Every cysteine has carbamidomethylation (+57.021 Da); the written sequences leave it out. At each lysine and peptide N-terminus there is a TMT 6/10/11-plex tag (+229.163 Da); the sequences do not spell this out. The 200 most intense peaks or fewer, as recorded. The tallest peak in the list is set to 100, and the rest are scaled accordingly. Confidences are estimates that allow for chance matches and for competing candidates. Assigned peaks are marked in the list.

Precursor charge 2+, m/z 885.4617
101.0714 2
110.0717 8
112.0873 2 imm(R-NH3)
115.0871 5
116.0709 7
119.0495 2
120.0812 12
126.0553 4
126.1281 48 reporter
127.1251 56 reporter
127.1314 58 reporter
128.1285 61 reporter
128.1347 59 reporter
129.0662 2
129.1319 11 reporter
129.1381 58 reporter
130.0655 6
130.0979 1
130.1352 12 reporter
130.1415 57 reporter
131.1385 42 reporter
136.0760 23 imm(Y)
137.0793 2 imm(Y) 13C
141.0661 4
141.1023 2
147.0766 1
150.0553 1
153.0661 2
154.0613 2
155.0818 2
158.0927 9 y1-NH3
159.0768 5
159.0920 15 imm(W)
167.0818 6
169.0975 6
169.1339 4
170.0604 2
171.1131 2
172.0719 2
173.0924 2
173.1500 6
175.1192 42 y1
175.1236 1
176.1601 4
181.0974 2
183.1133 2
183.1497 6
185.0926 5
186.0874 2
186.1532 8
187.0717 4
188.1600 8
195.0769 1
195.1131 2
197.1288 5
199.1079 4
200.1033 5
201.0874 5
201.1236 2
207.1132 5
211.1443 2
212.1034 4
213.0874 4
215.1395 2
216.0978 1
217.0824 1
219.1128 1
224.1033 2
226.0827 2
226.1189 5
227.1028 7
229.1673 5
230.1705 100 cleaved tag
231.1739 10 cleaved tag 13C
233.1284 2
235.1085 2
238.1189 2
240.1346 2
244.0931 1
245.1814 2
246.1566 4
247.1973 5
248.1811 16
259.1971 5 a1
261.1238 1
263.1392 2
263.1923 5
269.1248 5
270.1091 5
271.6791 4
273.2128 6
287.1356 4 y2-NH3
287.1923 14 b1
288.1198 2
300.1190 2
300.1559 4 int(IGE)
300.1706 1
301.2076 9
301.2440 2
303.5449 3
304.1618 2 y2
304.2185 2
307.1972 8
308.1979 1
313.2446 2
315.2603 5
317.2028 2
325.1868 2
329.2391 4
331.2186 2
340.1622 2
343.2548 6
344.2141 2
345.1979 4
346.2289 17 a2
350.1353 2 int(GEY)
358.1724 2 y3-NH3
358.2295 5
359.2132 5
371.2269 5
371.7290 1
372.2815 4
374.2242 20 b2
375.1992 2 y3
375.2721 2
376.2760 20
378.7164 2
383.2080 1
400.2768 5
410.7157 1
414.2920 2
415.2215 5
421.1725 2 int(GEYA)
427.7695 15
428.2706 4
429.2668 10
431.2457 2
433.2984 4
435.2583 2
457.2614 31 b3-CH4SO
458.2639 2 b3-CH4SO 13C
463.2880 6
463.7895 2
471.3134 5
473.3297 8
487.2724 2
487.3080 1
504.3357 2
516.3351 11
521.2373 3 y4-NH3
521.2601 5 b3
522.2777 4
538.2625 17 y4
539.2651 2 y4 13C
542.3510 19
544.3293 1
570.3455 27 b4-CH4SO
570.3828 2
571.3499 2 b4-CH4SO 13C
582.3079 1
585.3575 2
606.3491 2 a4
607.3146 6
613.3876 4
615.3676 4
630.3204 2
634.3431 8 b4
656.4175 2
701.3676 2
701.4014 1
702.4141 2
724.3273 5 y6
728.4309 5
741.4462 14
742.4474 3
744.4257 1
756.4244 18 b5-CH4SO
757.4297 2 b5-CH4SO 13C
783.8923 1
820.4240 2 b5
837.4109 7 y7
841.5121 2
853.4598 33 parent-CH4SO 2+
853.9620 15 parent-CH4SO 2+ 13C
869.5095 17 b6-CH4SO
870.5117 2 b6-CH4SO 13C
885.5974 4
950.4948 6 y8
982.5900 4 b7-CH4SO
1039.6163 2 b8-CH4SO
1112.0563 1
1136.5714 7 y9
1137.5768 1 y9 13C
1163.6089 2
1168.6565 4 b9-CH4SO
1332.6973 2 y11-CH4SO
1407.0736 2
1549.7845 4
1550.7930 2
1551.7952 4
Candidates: {"GSM[Oxidation]IWIIGEYAER": "99%"}
Mods: oxidation on M3; Precursor error: +3.8 ppm; Explained intensity: 63%; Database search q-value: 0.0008; Neutral mass: 1768.909 Da; Residues whose order the peaks leave open: G8-E9

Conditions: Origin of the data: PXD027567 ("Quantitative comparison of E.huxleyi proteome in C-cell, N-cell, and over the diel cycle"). The sample was taken from Emiliania huxleyi. Enzyme used for proteolysis: trypsin. Spectra from Q Exactive HF, fragmentation method HCD.